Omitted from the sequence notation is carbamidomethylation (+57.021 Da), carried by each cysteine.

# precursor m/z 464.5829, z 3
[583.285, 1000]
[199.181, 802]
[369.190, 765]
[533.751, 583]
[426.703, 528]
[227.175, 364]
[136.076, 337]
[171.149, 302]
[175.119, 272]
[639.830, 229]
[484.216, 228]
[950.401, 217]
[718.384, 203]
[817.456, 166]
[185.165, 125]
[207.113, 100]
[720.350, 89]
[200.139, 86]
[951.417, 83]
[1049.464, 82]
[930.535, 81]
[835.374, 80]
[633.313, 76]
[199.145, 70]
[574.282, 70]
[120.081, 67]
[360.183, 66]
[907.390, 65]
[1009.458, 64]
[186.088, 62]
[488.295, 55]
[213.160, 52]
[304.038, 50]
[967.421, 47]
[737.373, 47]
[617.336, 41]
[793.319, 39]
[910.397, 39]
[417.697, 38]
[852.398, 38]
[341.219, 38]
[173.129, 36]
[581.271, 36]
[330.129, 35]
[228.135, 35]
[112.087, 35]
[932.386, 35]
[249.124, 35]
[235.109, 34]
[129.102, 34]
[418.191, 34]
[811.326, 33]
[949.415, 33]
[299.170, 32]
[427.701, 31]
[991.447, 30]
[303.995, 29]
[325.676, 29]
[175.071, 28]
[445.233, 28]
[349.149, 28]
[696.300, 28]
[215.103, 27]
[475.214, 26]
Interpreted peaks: 175.119 [y1 +R] | 325.676 [y5++] | 737.373 [y6 +S] | 369.190 [y6++] | 852.398 [y7 +D] | 426.703 [y7++] | 967.421 [y8 +D] | 484.216 [y8++] | 533.751 [y9++ +V] | 583.285 [y10++ +V] | 639.830 [y11++ +L] | 227.175 [b2 +LL] | 445.233 [y3-NH3] | 633.313 [y5-NH3] | 720.350 [y6-NH3] | 360.183 [y6-H2O++] | 835.374 [y7-NH3] | 417.697 [y7-H2O++] | 418.191 [y7-NH3++] | 949.415 [y8-H2O] | 950.401 [y8-NH3] | 475.214 [y8-H2O++] | 1049.464 [y9-NH3] | 574.282 [y10-H2O++] | 199.181 [a2] | 171.149 [int(VV-CO)] | 175.071 [int(SS)] | 185.165 [int(LV-CO)] | 199.145 [int(VV)] | 213.160 [int(LV)] | 215.103 [int(VD)] | 330.129 [int(VDD)] | 112.087 [immonium R-NH3]
Possible identities: {"LLVVDDSSTMRR": 0.99}
Modified residues: none | Precursor error: +2.2 ppm | Precursor neutral mass: 1390.727 Da | Stretches of unproven order: S8-R11

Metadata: The biological material was derived from Helicobacter cinaedi CCUG 18818 = ATCC BAA-847. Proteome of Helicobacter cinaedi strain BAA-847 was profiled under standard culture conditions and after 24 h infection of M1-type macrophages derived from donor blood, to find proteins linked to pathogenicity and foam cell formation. The sample: strain: ATCC BAA-847. Proteolysis was carried out with trypsin. Spectra from Q Exactive HF.